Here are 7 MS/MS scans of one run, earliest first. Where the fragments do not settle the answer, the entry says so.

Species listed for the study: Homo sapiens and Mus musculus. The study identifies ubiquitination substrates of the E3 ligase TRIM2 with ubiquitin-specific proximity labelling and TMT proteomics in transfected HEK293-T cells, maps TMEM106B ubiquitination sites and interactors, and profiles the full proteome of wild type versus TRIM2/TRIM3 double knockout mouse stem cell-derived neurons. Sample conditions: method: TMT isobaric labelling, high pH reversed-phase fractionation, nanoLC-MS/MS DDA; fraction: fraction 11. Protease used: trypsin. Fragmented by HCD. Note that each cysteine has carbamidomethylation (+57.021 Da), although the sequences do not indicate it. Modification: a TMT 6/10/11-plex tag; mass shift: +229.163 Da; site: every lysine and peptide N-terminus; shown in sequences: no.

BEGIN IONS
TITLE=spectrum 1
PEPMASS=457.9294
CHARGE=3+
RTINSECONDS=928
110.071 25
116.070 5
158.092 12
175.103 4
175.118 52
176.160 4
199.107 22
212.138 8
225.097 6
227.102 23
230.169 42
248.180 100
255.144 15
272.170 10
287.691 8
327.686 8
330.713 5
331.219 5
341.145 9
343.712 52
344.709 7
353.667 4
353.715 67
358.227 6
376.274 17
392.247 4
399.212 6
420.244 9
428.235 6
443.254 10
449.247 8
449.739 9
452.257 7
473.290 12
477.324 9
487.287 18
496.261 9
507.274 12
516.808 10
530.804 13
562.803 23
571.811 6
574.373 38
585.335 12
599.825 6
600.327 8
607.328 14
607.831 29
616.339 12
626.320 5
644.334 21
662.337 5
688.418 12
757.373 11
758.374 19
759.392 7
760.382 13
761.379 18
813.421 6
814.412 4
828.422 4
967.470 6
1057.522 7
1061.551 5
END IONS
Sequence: unidentified

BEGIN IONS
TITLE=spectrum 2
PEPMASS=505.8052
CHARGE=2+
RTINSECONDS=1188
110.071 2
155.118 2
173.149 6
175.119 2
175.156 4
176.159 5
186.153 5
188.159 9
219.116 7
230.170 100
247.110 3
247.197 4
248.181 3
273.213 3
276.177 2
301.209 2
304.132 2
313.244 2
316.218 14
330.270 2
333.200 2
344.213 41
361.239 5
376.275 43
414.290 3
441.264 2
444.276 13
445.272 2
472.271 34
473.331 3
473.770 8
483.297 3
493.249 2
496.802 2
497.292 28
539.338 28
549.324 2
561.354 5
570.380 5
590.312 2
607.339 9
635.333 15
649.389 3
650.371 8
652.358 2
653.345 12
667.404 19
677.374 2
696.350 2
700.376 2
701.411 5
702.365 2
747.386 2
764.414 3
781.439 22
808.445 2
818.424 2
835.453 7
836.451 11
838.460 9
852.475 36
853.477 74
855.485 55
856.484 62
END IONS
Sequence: none found

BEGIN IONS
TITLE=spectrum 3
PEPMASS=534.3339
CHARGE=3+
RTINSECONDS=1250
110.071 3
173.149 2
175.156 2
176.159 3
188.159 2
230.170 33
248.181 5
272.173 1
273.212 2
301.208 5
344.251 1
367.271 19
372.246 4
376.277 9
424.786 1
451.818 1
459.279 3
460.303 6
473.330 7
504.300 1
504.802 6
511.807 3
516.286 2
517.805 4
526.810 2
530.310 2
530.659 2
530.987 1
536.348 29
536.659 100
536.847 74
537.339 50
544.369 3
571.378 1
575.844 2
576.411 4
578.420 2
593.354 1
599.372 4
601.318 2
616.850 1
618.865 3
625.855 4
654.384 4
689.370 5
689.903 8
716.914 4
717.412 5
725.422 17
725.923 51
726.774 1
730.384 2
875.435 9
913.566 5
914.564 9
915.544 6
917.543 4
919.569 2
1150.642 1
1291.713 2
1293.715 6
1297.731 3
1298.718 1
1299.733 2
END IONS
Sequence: no confident match

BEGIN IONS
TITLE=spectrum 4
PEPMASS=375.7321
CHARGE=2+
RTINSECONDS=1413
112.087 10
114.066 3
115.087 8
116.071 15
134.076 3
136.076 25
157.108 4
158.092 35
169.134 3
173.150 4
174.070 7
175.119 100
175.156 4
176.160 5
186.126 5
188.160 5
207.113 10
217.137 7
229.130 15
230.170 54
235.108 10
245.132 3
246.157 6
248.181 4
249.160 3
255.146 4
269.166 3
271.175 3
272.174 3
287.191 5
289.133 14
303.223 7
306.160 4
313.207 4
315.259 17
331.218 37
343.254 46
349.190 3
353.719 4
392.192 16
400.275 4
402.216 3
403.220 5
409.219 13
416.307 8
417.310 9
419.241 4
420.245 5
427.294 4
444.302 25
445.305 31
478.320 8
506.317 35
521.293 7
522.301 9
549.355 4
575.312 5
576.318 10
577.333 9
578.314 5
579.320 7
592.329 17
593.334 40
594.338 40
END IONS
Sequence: unidentified

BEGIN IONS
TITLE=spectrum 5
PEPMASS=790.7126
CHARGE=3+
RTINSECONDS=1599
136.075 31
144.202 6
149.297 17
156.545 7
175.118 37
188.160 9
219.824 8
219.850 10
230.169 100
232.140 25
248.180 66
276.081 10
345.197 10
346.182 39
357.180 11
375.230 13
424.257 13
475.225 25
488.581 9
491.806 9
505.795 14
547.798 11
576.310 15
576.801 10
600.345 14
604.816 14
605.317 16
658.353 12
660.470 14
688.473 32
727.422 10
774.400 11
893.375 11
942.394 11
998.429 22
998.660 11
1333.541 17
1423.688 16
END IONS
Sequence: no confident match

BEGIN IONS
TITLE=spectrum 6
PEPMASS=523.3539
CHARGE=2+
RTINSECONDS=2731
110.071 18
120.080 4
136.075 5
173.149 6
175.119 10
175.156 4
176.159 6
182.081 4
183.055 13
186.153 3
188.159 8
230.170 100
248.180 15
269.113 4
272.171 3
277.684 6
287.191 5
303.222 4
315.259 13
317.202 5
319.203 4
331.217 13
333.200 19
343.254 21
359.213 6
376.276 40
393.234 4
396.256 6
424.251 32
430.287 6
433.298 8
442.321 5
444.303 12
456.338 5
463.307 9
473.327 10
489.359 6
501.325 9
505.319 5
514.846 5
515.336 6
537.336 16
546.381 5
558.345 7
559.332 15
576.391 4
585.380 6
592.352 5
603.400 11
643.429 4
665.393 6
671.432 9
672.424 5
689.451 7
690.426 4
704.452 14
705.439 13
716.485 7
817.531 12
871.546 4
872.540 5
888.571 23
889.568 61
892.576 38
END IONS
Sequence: unidentified

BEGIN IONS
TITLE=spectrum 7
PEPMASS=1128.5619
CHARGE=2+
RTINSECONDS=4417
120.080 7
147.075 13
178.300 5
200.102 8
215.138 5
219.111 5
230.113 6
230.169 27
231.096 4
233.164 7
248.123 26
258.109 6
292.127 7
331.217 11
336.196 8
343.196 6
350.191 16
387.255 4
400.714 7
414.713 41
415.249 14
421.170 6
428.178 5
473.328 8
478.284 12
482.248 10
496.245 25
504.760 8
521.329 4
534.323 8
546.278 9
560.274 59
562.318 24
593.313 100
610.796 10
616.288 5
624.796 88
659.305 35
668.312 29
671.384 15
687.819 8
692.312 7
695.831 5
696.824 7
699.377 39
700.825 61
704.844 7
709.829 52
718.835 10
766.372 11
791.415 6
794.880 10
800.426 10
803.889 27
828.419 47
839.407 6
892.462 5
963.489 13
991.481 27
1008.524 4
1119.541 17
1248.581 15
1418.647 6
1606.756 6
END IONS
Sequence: not identified